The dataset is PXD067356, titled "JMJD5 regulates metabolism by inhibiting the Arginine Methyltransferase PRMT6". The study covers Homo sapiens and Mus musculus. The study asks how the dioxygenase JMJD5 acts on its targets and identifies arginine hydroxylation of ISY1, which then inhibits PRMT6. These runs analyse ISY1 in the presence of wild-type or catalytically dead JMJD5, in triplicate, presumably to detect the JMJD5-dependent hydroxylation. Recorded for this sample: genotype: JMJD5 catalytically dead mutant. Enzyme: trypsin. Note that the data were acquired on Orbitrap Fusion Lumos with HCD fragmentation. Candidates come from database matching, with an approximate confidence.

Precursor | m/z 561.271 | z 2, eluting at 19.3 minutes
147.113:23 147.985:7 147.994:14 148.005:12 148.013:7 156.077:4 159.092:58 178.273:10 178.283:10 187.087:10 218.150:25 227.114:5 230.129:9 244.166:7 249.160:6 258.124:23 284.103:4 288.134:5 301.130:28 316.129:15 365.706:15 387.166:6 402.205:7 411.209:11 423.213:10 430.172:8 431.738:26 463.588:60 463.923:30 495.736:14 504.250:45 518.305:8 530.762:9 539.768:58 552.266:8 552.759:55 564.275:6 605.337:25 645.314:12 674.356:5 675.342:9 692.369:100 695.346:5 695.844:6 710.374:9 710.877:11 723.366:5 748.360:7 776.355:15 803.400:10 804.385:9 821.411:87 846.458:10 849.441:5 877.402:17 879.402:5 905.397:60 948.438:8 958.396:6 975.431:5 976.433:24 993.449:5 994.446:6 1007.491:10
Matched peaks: y1 at 147.113, y4 at 518.305, y5 at 605.337, y6 at 692.369, y7 at 821.411, y7^2 at 411.209, y8 at 1007.491, y8^2 at 504.250, b2 at 301.130, b3 at 430.172, b8 at 975.431, y6-18 at 674.356, y6-17 at 675.342, y7-18 at 803.400, y7-17 at 804.385, y7-18^2 at 402.205, y8-17^2 at 495.736, b8-17 at 958.396, prec-18^2 at 552.266, prec-17^2 at 552.759, int. WE-28 at 288.134, int. WE at 316.129, Imm-W at 159.092
Peptide call: (+43.01)-AWESSSRQK [fair, 65%]
Precursor neutral mass: 1120.527 Da